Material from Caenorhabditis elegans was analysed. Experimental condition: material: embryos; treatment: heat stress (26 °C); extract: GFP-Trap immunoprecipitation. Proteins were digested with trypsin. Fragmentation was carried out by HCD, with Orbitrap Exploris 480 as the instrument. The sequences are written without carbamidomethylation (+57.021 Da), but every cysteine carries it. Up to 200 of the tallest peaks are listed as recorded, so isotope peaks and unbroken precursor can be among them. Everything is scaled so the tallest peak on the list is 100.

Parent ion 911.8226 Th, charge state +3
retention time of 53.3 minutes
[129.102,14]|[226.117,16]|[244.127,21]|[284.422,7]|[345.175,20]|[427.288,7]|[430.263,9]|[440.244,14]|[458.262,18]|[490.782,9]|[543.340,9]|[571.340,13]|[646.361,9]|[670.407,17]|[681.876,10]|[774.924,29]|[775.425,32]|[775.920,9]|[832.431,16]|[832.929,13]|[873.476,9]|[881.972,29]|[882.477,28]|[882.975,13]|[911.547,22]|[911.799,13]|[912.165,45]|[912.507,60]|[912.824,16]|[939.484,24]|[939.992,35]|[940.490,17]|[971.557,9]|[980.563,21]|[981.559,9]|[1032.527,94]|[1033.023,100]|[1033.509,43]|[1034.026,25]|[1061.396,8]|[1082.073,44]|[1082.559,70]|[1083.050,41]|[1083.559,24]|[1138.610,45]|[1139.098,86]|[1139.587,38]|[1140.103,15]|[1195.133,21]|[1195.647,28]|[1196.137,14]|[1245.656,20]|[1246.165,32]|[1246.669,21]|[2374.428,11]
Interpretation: DKTILVWDVDSVAPVDEGPIGRPVR
Conf.: firm
Formula: C122H197N33O38
Precursor error: -1.4 ppm
Intensity explained: 58%
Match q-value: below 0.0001
Source protein: Small ribosomal subunit protein RACK1 (rack-1, Q21215)
Protein positions: 39-63
Precursor neutral mass: 2732.446 Da
Ions assigned: 1033.023 y19^2 13C, 1032.527 y19^2, 1138.610 y21^2, 1082.073 y20^2, 939.992 y18^2 13C, 775.425 y15^2 13C, 1246.165 y23^2 13C, 774.924 y15^2, 881.972 y17^2, 882.477 y17^2 13C, 939.484 y18^2, 1246.669 y23^2 13C2, 1195.133 y22^2, 980.563 y9, 244.127 b2, 1245.656 y23^2, 345.175 b3, 458.262 b4, 670.407 b6, 940.490 y18^2 13C2, 226.117 b2-H2O, 832.431 y16^2, 440.244 b4-H2O, 571.340 b5, 832.929 y16^2 13C, 882.975 y17^2 13C2, 681.876 y13^2, 873.476 y17-NH3^2, 490.782 y9^2, 981.559 y9 13C, 775.920 y15^2 13C2, 646.361 y12^2, 430.263 a4, 427.288 int(TILV)